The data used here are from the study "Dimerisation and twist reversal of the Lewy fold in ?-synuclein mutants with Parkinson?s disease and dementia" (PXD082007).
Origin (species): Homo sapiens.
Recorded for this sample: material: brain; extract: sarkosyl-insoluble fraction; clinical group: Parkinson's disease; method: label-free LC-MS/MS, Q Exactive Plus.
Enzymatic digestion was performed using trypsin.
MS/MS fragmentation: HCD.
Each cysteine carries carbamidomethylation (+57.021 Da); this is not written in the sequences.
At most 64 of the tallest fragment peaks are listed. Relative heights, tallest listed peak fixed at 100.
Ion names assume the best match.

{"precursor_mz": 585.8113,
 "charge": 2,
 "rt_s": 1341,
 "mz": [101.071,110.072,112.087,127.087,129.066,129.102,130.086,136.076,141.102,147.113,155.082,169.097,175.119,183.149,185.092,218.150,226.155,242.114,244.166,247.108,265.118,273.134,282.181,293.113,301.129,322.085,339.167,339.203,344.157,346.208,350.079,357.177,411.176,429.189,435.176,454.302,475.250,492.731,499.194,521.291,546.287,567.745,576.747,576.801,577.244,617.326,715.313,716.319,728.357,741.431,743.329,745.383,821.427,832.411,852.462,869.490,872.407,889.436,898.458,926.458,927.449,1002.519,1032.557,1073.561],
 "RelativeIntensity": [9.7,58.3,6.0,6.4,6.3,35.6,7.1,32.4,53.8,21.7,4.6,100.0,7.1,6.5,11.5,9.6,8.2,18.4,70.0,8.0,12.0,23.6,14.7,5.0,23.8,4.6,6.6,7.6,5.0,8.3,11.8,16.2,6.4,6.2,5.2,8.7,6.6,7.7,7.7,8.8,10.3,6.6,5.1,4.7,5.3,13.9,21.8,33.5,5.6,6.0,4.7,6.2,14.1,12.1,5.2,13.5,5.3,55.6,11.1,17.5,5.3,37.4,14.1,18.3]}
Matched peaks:
169.097,b(2)
889.436,y(9)
141.102,a(2)
1002.519,y(10)
129.102,y(1)-H2O
147.113,y(1)
1073.561,y(11)
282.181,b(3)
617.326,y(6)
832.411,y(8)
546.287,y(5)
101.071,immonium Q
218.150,y(2)
346.208,y(3)
339.203,b(4)
130.086,y(1)-NH3
475.250,y(4)
745.383,y(7)
728.357,y(7)-NH3
872.407,y(9)-NH3
344.157,int(GSQA)
576.801,p-H2O 2+
Likeliest peptide: PAIGSQAAEQAK (prob. 0.99)
Formula: C49H83N15O18 | Theoretical neutral mass: 1169.6041 Da | Precursor mass error: +3.4 ppm | Intensity explained: 44% | Source protein: Signal transducing adapter molecule 1 (STAM, Q92783) | Location: 143-154 | Taxon: Homo sapiens | Termini: one end was not made by the enzyme | Residues the ladder does not order: none